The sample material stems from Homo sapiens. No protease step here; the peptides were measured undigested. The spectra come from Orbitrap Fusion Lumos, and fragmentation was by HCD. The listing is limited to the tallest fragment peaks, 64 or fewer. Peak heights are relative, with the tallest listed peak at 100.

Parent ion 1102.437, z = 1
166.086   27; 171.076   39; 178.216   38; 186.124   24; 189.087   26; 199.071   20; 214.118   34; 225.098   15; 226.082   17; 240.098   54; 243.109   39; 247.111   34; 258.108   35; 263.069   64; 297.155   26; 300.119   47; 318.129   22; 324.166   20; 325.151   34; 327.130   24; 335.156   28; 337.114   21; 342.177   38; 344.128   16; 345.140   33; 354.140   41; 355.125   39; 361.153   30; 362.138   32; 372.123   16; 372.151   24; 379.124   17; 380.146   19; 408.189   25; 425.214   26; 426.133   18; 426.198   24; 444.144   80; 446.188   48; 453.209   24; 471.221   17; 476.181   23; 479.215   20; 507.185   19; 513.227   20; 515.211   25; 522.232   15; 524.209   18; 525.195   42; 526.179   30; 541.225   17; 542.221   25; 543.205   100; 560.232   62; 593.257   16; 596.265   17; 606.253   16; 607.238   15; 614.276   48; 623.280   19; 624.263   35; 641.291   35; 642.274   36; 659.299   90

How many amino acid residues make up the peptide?
9 amino acid residues.

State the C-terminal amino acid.
Residue: tyrosine (Y).

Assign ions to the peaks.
{"y3": 444.144, "b2": 189.087, "b3": 318.129, "b4": 446.188, "b5": 560.232, "b6": 659.299, "y3-CH4SO": 380.146, "y3-H2O": 426.133, "y4-CH4SO": 479.215, "y5-CH4SO": 593.257, "b5-H2O": 542.221, "b6-H2O": 641.291, "b6-NH3": 642.274, "int(SEQ-H2O)": 327.130, "int(QNV)": 342.177, "int(SEQ)": 345.140, "int(EQN-H2O)": 354.140, "int(NVM(ox))": 361.153, "int(VM(ox)D)": 362.138, "int(EQN)": 372.151, "int(EQNV)": 471.221, "int(NVM(ox)D)": 476.181}

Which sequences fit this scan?
TSEQNVM(ox)DY
ID confidence: 0.99

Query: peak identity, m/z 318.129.
The annotation at m/z 318.129 is b3, which stands for the first 3 residues (TSE), charge 1+.

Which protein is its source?
Uncharacterized protein C3orf38 (C3orf38, Q5JPI3), residues 184 to 192.

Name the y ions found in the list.
y3.